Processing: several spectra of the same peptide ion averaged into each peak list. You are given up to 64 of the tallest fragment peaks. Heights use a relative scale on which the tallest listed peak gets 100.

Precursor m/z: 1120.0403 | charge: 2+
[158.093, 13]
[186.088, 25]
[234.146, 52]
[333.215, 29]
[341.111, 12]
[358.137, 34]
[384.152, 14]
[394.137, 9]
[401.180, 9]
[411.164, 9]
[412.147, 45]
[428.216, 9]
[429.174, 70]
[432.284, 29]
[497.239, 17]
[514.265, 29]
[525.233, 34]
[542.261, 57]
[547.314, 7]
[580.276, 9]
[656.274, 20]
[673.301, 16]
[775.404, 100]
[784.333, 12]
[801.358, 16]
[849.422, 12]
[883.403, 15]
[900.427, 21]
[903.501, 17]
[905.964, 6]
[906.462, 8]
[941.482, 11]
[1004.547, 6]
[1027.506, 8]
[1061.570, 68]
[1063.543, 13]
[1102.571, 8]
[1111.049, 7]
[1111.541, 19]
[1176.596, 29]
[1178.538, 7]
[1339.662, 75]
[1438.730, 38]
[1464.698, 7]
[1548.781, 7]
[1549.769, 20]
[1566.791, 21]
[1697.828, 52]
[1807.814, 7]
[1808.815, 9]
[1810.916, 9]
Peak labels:
  234.146 y2 +SK
  333.215 y3 +V
  432.284 y4 +V
  547.314 y5 +D
  775.404 y7 +PM
  903.501 y8 +K
  1004.547 y9 +T
  1061.570 y10 +G
  1176.596 y11 +D
  1339.662 y12 +Y
  1438.730 y13 +V
  1566.791 y14 +Q
  1697.828 y15 +M
  849.422 y15^2+
  1810.916 y16 +I
  905.964 y16^2+
  941.482 y17^2+ +A
  1027.506 y19^2+ +GD
  186.088 b2 +NA
  358.137 b4 +GD
  429.174 b5 +A
  542.261 b6 +I
  673.301 b7 +M
  801.358 b8 +Q
  900.427 b9 +V
  1464.698 b14
  1807.814 b17 +PMD
  1548.781 y14-H2O
  1549.769 y14-NH3
  341.111 b4-NH3
  411.164 b5-H2O
  412.147 b5-NH3
  525.233 b6-NH3
  656.274 b7-NH3
  784.333 b8-NH3
  883.403 b9-NH3
  158.093 a2
  401.180 a5
  514.265 a6
  1111.049 precursor-H2O^2+
  1111.541 precursor-NH3^2+
  906.462 y16^2+ M+1
  1808.815 b17 M+1
Leading candidate: NAGDAIMQVYDGTKPMDVVSK, probability 99%
Molecular formula: C95H155N25O33S2
Calculated mass: 2238.0661 Da
Source protein: 3'(2'),5'-bisphosphate nucleotidase CysQ (cysQ, P22255)
Order taken from the database: N1-A2, G3-D4, P15-M16, S20-K21

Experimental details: Species sampled: Escherichia coli. MS2 fragmentation method: HCD.